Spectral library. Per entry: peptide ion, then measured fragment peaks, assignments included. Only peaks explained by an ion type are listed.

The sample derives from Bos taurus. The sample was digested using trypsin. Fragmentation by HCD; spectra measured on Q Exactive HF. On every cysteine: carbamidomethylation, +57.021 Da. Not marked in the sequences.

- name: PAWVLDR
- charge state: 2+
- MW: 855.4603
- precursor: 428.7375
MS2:
141.102: 83 a2
159.092: 49 immonium W
169.097: 59 b2
175.119: 50 y1
403.231: 29 y3
502.298: 54 y4
688.377: 100 y5
759.416: 77 y6
$$$$
How sure: almost certain

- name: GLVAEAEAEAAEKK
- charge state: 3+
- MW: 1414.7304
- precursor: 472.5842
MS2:
143.118: 100 a2
147.113: 23 y1
171.113: 42 b2
173.092: 28 int AE-CO
201.087: 39 int AE
270.181: 9 b3
272.124: 15 int AEA
275.209: 10 y2
300.156: 7 int VAE
546.325: 10 y5
573.787: 11 y11++
623.317: 6 y12++
675.364: 14 y6
746.401: 17 y7
875.445: 12 y8
946.475: 15 y9
1075.532: 6 y10
$$$$
How sure: almost certain